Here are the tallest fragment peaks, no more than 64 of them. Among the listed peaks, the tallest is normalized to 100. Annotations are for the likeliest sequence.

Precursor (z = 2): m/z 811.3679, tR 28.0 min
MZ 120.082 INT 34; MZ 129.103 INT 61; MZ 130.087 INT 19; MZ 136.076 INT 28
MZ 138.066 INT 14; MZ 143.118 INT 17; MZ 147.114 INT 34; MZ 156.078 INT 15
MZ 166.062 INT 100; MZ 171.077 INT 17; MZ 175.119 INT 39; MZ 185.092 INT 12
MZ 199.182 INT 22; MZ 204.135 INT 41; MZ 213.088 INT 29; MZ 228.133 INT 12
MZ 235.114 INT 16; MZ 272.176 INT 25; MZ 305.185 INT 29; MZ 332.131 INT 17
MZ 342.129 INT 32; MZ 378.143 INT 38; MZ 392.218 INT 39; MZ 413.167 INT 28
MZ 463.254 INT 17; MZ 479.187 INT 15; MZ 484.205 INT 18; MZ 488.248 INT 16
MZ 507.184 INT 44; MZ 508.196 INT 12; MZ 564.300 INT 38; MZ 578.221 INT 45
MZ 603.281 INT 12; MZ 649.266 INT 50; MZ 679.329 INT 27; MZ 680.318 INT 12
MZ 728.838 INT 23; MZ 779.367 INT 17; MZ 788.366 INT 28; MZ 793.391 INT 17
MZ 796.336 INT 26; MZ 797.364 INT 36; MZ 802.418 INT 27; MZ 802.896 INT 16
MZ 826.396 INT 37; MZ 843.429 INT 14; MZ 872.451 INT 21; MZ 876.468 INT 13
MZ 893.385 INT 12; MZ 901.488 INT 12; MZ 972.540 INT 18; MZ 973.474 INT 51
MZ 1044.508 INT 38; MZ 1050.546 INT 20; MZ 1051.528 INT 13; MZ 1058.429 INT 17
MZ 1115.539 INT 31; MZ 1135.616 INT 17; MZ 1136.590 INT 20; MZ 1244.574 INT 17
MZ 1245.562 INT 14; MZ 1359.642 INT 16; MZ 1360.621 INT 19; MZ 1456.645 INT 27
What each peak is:
120.082,Imm-F
129.103,y1-H2O
130.087,y1-NH3
138.066,a1
147.114,y1
166.062,b1
185.092,int(PD-CO)
204.135,y2
213.088,int(PD)
305.185,y3
342.129,int(PDE)
378.143,b3
392.218,y4
413.167,int(PDEA)
463.254,y5
484.205,int(PDEAA)
507.184,b4
564.300,y6
578.221,b5
649.266,b6
679.329,y7
680.318,y13++
728.838,y14++
796.336,b7
826.396,y8
973.474,y9
1044.508,y10
1058.429,b9
1115.539,y11
1244.574,y12
1456.645,y14
Possible sequences: {"[Formyl]-HPDEAAFFDTASTGK": "strong, 90%"}
Mods: formylation on the N-terminus
Calculated mass: 1620.7056 Da
Mass error: +9.6 ppm
Matched intensity: 63%
Bond coverage: 14 of 14
Source protein: Fibrinogen alpha chain (FGA, P02671)
Location: 513-527
Protein's organism: Homo sapiens
Residues whose order the peaks leave open: none

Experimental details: Sample species: Homo sapiens. Conditions of this sample: material: kidney biopsy, formalin-fixed paraffin-embedded; clinical group: focal segmental glomerulosclerosis (children). Proteolytic enzyme: trypsin. Mass spectrometer Q Exactive HF, fragmentation HCD.